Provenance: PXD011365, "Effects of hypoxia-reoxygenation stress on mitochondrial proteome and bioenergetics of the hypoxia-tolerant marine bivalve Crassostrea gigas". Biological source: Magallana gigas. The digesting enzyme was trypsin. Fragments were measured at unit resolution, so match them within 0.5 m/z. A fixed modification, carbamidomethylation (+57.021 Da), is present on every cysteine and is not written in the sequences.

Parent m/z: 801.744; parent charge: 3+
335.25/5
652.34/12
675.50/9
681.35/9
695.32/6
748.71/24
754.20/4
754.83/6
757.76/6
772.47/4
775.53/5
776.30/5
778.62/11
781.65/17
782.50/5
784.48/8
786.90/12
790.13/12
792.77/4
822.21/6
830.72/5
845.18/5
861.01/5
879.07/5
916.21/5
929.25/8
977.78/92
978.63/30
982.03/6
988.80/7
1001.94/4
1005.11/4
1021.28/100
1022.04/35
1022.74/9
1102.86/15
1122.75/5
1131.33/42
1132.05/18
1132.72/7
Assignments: y14++ (822.21), y17++ +PTL (977.78), y17+++ (652.34), y18++ +S (1021.28), y19++ +Y (1102.86), y20++ +G (1131.33), b13++ (695.32), b15-H2O++ (778.62), y6-H2O+ or y18+++ (681.35)
Call: AAGYSPTLETFNHALMGLVWPK
P(correct): 0.90
Modifications: none
Formula: C112H167N27O30S
Protein's organism: Magallana gigas